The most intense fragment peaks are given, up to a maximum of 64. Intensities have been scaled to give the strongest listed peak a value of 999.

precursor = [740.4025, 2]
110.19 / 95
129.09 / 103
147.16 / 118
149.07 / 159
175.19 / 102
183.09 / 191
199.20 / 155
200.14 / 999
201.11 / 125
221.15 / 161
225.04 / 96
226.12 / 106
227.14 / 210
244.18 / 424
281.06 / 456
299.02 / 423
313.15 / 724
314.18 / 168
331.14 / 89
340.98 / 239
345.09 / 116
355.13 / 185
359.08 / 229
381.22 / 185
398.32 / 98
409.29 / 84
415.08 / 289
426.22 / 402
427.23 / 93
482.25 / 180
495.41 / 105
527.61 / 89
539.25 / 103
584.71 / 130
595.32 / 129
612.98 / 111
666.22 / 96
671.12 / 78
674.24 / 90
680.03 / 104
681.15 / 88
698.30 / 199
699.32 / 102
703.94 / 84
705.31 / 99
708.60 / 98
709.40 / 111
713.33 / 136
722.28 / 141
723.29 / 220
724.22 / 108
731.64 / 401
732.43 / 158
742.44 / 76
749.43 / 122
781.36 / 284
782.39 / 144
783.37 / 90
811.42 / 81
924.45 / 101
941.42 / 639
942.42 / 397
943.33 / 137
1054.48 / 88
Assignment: AQILIC(cam)GEITHPK, probability 0.99
Calculated mass: 1478.7915 Da
Explained intensity: 52%
Bond coverage: 10 of 12
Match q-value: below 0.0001
From protein: SPATS2-like protein (Spats2l, Q91WJ7)
Taxon: Mus musculus
Precursor neutral mass: 1478.790 Da
Assignments: imm(H) 110.19, y1-H2O 129.09, y1 147.16, b2-NH3 183.09, b2 200.14, y2-H2O 226.12, y2-NH3 227.14, y2 244.18, b3 313.15, y3 381.22, a4 398.32, b4-NH3 409.29, b4 426.22, b4 13C 427.23, y4 482.25, b5 539.25, y5 595.32, parent-H2O^2 731.64, y7 781.36, y7 13C 782.39, y8-NH3 924.45, y8 941.42, y8 13C 942.42, y9 1054.48

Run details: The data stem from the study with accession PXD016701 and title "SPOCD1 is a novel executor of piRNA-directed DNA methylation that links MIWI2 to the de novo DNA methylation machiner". Sample origin: Mus musculus. Experimental condition: material: foetal testis; time: embryonic day 16.5; genotype: wild type; treatment: benzonase; extract: anti-HA immunoprecipitation. Peptides were generated by digestion with trypsin. How were the spectra acquired? On Orbitrap Fusion Lumos, using HCD. Fragment masses are of low resolution, good to about 0.5 m/z.